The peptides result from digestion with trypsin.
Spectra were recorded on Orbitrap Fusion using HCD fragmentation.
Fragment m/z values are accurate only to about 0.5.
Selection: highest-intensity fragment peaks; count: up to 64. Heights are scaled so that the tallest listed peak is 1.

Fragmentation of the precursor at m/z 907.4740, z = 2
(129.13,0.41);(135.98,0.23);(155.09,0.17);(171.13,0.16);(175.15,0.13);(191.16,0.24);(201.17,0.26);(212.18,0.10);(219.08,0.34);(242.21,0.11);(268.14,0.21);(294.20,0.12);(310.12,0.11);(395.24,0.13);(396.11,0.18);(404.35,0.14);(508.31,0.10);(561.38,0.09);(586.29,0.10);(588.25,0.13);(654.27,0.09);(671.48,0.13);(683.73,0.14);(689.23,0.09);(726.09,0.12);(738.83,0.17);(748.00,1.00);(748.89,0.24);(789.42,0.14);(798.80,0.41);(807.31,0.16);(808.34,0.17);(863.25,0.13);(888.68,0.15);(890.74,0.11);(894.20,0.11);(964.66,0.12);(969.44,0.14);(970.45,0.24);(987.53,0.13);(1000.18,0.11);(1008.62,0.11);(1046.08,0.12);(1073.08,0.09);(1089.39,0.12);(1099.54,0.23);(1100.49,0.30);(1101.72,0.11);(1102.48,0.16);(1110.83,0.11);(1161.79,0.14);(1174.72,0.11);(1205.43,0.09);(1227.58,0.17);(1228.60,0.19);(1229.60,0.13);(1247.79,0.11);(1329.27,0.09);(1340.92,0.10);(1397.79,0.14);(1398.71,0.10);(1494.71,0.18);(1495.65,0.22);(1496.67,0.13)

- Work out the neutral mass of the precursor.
  The expression (m/z − 1.00728) × 2 evaluates to 1812.933 Da.

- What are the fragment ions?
  y1-H2O = 129.13; imm(Y) = 135.98; a2 = 191.16; b2 = 219.08; y2 = 294.20; y3 = 395.24; y4 = 508.31; y13^2 = 748.00; y7-H2O or y14-H2O^2 = 789.42; y14^2 = 798.80; y7 = 807.31; y8 = 970.45; b10-NH3 = 1089.39; y9 = 1099.54; y10 = 1227.58; y12 = 1397.79; y12 iso1 = 1398.71; y13 = 1494.71

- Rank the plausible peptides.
  AFTPGLQEYVEAITFK
Posterior probability: 99%

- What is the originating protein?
  Translin-associated protein X (tsnax.S, Q7SZ15), residues 119 to 134.